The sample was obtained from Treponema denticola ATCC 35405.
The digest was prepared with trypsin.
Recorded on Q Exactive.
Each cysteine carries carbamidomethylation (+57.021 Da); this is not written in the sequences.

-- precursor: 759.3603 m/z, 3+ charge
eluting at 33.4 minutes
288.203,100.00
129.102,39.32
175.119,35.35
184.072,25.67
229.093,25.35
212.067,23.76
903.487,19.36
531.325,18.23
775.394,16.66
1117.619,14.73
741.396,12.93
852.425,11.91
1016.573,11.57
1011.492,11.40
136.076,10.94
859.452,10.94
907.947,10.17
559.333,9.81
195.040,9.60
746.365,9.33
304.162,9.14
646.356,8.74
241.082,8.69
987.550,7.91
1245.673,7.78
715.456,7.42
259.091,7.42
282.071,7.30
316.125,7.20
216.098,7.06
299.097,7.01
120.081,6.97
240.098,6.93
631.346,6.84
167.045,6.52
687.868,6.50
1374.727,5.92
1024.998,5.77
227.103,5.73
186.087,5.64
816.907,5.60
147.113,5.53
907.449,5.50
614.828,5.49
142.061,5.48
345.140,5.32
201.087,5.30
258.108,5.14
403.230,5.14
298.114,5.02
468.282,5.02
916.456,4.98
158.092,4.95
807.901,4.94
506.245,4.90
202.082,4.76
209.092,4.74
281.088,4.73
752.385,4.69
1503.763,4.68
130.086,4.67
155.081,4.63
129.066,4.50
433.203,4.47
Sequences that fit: {"NNSEQAEEEQTLKEDKDLR": 0.99}
PTMs: none
Mass error: +1.2 ppm
Share of listed intensity explained: 65%
Cleavages seen: 17 of 18
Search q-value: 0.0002
Organism: Treponema denticola
Peak annotations:
- 158.092: y1-NH3
- 175.119: y1
- 184.072: NS-H2O internal
- 201.087: AE internal
- 202.082: NS internal
- 212.067: b2-NH3
- 229.093: b2
- 240.098: EQ-H2O internal
- 241.082: EE-H2O internal
- 258.108: EQ internal
- 259.091: EE internal
- 288.203: y2
- 298.114: b3-H2O
- 299.097: b3-NH3
- 316.125: b3
- 345.140: SEQ internal
- 403.230: y3
- 531.325: y4
- 614.828: y10-NH3++
- 646.356: y5
- 687.868: y11++
- 752.385: y12++
- 775.394: y6
- 807.901: y13-H2O++
- 816.907: y13++
- 852.425: y14++
- 903.487: y7
- 907.449: y15-H2O++
- 907.947: y15-NH3++
- 916.456: y15++
- 1016.573: y8
- 1117.619: y9
- 1245.673: y10
- 1374.727: y11
- 1503.763: y12